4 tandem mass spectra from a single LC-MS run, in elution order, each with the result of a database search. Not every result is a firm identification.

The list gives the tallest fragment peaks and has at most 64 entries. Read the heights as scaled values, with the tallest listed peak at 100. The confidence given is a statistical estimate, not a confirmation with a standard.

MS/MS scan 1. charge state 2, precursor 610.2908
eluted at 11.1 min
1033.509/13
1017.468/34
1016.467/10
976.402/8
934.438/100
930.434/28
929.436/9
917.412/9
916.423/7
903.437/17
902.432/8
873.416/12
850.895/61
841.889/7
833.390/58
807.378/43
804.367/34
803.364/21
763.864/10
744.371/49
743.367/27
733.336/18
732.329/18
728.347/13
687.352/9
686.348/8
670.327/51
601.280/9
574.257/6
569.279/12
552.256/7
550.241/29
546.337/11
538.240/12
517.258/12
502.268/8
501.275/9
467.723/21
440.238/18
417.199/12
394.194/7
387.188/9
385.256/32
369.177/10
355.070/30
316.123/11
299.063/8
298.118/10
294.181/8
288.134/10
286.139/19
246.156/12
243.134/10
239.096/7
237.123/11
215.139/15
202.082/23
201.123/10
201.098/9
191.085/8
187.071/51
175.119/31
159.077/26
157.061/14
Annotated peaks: y1 175.119; y2 246.156; y3 440.238; y4 569.279; y5 670.327; y6 833.390; y6^2+ 417.199; y7 934.438; y7^2+ 467.723; y8 1033.509; y8^2+ 517.258; b2 187.071; b3 286.139; b4 387.188; y4-NH3 552.256; y7-H2O 916.423; y7-NH3 917.412; b4-H2O 369.177; a2 159.077; p-H2O^2+ 601.280; internal-VT 201.123
Peptide: DAVTYTEH[Carbamidomethyl]AR - 0.75

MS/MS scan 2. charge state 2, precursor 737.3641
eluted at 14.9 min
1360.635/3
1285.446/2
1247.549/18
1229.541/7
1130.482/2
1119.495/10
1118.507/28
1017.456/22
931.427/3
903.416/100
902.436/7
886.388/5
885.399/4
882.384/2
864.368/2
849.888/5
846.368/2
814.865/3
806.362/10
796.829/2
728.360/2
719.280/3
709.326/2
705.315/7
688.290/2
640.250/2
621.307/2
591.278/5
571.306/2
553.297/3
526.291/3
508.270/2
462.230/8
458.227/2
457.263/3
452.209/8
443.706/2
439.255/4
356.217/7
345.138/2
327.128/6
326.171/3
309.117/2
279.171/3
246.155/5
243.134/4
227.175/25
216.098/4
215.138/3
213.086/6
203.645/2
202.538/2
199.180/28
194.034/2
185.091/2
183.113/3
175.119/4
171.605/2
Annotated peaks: y1 175.119; y2 246.155; y4 462.230; y5 591.278; y6 705.315; y7 806.362; y8 903.416; y8^2+ 452.209; y9 1017.456; y10 1118.507; y11 1247.549; y12 1360.635; b2 227.175; b3 356.217; b4 457.263; b5 571.306; y6-NH3 688.290; y8-H2O 885.399; y8-NH3 886.388; y11-H2O 1229.541; b4-H2O 439.255; b5-H2O 553.297; a2 199.180; p-H2O^2+ 728.360; internal-LE-CO 215.138; internal-TN 216.098; internal-LE 243.134; internal-ETN-H2O 327.128; internal-ETN 345.138; internal-LETN 458.227
Peptide: LLETNPTNESQ[Deamidated]AR - 0.98
Chemical formula: C60H100N18O25; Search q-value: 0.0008

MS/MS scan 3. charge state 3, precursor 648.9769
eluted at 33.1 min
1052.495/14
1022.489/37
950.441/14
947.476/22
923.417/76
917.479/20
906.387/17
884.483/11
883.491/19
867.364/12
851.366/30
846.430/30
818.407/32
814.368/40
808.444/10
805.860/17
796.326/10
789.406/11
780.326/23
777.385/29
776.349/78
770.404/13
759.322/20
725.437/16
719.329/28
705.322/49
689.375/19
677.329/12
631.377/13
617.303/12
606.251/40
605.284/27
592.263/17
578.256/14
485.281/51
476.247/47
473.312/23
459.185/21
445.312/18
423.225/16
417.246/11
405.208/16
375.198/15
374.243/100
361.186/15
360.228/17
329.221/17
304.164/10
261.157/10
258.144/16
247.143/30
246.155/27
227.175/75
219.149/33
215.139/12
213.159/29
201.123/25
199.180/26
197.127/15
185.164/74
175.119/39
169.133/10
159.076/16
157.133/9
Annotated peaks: y1 175.119; y2 246.155; y3 375.198; y4 476.247; y5 605.284; y6 719.329; y14^3+ 578.256; b2 213.159; b6 776.349; b7 923.417; b8 1022.489; y7-NH3 759.322; y8-NH3 906.387; a2 185.164; internal-VFG 304.164
Peptide: VLPYMD[Carbamidomethyl]FVFGNETEAR - 0.30 / VLPYM[Carbamidomethyl]DFVFGNETEAR - 0.25 / [Carbamidomethyl]-VLPYMDFVFGNETEAR - 0.15
The fragments leave the site open.

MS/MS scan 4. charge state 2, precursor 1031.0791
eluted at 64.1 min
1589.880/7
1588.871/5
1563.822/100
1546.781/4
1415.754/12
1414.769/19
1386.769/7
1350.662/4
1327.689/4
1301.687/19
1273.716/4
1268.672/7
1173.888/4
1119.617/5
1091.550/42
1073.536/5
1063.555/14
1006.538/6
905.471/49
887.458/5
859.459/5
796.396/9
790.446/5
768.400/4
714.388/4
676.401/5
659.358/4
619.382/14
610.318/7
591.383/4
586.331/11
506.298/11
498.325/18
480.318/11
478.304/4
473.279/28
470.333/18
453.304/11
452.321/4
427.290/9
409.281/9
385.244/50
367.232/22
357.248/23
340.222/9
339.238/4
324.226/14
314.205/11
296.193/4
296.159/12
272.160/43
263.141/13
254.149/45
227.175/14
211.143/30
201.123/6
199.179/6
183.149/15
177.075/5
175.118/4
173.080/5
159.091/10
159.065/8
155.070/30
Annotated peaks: y2 263.141; y4 473.279; y5 659.358; y12 1268.672; y15 1563.822; b3 272.160; b4 385.244; b5 498.325; b16 1588.871; b3-H2O 254.149; b4-H2O 367.232; b5-H2O 480.318; a4 357.248; a5 470.333; internal-PPT 296.159; internal-SLL 314.205; internal-LLP 324.226; internal-SLLL 427.290; internal-PPTPI 506.298; internal-PPTPIL 619.382; imm. W 159.091; b16 13C 1589.880
Peptide: ASLLLPPTPILGGGDWPLLM - 0.90
Chemical formula: C98H157N21O25S; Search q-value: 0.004

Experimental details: Sample species: Nicotiana benthamiana. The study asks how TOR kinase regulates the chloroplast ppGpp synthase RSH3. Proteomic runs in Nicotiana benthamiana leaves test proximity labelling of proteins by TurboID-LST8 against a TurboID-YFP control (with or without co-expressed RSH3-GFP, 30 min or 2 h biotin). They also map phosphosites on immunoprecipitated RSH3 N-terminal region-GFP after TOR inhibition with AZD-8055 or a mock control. Recorded for this sample: material: leaf; treatment: AZD-8055 (TOR inhibitor); dose: 10 µM. For digestion, trypsin was used. Spectra from Q Exactive, fragmentation method HCD.